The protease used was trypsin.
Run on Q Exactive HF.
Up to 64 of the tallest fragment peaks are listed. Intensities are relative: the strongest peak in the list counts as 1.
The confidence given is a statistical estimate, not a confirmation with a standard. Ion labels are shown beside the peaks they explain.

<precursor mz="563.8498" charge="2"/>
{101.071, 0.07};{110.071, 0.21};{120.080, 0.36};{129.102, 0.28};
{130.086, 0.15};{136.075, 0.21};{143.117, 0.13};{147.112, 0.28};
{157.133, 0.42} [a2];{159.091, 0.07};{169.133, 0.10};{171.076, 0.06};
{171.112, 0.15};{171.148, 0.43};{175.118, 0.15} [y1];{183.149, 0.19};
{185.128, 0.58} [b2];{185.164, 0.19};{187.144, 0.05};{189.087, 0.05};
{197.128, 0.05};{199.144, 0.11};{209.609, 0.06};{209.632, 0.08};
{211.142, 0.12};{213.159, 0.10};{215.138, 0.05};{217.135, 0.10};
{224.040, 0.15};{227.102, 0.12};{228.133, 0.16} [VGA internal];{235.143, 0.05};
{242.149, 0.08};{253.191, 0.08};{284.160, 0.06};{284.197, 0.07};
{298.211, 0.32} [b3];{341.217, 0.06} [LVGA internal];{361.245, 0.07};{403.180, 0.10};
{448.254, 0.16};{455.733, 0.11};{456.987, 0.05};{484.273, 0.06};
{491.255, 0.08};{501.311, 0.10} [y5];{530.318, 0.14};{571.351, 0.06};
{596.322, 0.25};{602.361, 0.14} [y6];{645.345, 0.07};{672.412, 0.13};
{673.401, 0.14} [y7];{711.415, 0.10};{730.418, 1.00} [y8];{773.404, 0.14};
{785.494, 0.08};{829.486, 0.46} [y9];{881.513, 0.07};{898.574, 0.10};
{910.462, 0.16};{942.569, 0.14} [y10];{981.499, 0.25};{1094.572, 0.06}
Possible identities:
1. ALLVGATGLVGR, probability 99%
Bonds covered: 7 of 11 | Order taken from the database: A1-L2, G8-G11